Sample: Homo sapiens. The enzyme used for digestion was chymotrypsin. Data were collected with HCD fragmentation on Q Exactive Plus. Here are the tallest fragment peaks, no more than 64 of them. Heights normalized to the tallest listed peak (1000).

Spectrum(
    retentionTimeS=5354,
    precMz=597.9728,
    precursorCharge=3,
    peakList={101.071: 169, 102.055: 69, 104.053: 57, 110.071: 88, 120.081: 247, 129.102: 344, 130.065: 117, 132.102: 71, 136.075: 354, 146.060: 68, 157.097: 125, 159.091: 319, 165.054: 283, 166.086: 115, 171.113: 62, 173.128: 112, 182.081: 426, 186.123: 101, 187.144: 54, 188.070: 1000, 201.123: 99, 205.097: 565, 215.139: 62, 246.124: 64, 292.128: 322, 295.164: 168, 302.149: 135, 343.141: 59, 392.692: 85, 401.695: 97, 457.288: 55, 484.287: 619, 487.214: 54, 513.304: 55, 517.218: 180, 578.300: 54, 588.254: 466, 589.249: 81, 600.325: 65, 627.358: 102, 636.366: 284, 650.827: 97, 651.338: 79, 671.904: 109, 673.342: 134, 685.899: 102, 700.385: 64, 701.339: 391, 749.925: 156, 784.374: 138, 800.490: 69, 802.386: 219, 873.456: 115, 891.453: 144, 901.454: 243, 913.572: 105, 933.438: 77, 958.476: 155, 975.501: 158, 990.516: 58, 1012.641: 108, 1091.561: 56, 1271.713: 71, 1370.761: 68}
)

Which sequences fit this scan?
RAC(cam)EAITVGKVDLSSW (almost certain)

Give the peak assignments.
205.097  y1
588.254  b5
701.339  b6
292.128  y2
159.091  immonium W
901.454  b8
802.386  b7
517.218  b4
958.476  b9
891.453  y8
784.374  b7-H2O
673.342  a6
873.456  a8
401.695  b7++
392.692  b7-H2O++
102.055  immonium E
990.516  y9
1091.561  y10

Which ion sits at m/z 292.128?
For m/z 292.128, the assignment is y2: the last 2 residues (SW), charge 1+.